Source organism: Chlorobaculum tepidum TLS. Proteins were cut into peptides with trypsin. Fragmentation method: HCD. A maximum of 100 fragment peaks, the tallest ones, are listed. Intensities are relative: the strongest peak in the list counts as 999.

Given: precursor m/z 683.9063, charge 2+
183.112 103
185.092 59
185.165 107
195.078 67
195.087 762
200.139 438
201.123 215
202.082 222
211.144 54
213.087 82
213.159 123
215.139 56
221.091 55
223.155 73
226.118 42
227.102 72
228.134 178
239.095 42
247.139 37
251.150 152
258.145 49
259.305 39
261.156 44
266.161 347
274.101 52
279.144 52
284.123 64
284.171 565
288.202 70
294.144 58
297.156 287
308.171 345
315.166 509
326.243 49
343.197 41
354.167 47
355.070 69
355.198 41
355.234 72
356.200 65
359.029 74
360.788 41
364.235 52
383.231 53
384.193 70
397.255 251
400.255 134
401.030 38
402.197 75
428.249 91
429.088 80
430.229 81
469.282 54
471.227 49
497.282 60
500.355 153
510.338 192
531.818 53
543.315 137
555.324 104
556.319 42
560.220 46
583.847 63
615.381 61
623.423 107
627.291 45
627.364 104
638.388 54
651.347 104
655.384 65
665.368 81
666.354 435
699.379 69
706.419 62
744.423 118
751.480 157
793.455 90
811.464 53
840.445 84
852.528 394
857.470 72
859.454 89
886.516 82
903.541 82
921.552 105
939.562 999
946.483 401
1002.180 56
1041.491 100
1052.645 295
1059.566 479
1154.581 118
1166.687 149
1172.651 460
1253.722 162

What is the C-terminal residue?
It is lysine (K).

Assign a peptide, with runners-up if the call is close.
LSNLSTQLLIHK - 99%

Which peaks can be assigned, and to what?
939.562 y8
284.171 y2
315.166 b3
852.528 y7
266.161 y2-H2O
1052.645 y9
297.156 b3-H2O
397.255 y3
201.123 b2
510.338 y4
1253.722 y11
751.480 y6
1166.687 y10
400.255 a4
623.423 y5
921.552 y8-H2O
627.364 y11++
183.112 b2-H2O
428.249 b4
840.445 b8-NH3
430.229 internal-LSTQ
402.197 internal-SNLS
857.470 b8
355.234 internal-QLL
583.847 y10++
364.235 internal-LIH
343.197 internal-TQL

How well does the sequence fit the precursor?
Since the calculated m/z is 683.9063, the error works out to 0.0 ppm.

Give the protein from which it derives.
Large ribosomal subunit protein bL17 (rplQ, Q8KAJ9), residues 21 to 32.

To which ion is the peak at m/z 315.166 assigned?
The ion b3 accounts for m/z 315.166: the first 3 residues (LSN), charge 1+.